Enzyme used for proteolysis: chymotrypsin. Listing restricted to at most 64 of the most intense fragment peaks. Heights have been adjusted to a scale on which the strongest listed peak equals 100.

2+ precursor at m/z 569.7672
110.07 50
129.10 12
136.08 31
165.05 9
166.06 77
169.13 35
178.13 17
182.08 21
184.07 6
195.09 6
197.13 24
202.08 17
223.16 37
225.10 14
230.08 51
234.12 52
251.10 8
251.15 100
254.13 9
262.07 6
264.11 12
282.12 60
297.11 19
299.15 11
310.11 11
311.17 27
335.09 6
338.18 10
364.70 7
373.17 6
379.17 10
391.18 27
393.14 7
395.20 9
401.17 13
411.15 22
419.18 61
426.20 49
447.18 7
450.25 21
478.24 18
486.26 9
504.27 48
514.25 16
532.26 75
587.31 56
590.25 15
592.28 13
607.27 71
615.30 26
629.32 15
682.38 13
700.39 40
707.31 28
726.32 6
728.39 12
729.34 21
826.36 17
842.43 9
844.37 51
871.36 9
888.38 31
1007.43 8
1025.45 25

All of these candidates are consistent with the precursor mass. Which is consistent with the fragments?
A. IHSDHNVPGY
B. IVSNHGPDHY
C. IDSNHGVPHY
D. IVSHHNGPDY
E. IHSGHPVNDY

E, which is IHSGHPVNDY. The b and y ion matches total 5 for A, 2 for B, 2 for C, 4 for D and 14 for E.

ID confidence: near certain, 99%
Fragment ions: imm H 110.07 | imm Y 136.08 | y1 182.08 | a2 223.16 | b2 251.15 | internal HSG-18 264.11 | internal HSG 282.12 | y2 297.11 | internal PVN 311.17 | b3 338.18 | b7^2+ 364.70 | internal SGHP 379.17 | y3-18 393.14 | b4 395.20 | y3 411.15 | internal HSGH 419.18 | internal PVND 426.20 | a5 504.27 | b5-18 514.25 | b5 532.26 | y5-17 590.25 | y5 607.27 | b6 629.32 | a7 700.39 | y6-18 726.32 | b7 728.39 | b8 842.43 | y8-17 871.36 | y8 888.38 | y9-18 1007.43 | y9 1025.45